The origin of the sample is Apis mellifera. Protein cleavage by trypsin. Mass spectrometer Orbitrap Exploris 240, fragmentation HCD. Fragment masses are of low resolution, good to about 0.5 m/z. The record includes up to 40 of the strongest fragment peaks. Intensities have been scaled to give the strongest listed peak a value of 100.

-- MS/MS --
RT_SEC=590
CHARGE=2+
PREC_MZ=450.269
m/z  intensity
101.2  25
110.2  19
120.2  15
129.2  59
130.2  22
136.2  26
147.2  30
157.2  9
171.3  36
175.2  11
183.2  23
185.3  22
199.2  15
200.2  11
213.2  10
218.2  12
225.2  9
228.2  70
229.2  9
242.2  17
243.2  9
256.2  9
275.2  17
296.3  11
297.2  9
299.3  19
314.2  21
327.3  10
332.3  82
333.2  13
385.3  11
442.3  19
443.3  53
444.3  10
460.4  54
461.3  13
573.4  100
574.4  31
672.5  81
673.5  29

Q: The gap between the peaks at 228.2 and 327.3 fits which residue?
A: A gap of 99.1 fits valine (V), residue mass 99.1.

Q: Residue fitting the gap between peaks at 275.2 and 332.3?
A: The step is 57.1; glycine (G) has residue mass 57.0 and matches it.

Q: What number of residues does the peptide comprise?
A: Residues: 10.

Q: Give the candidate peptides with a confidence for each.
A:
1. AGVVIQGGAK [very strong]

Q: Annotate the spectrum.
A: 101.2 a2; 129.2 b2; 147.2 y1; 218.2 y2; 228.2 b3; 275.2 y3; 299.3 a4; 314.2 y4-H2O; 327.3 b4; 332.3 y4; 443.3 y5-NH3; 444.3 y5-NH3 13C; 460.4 y5; 461.3 y5 13C; 573.4 y6; 574.4 y6 13C; 672.5 y7; 673.5 y7 13C

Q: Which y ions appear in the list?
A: y1, y2, y3, y4, y5, y6 and y7.

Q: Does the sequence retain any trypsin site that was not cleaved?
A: No missed sites.

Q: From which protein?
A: Microsomal triglyceride transfer protein large subunit (551250, A0A7M7R9P8), residues 793 to 802.

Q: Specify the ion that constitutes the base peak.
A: It is y6 at m/z 573.4: the last 6 residues (IQGGAK), charge 1+.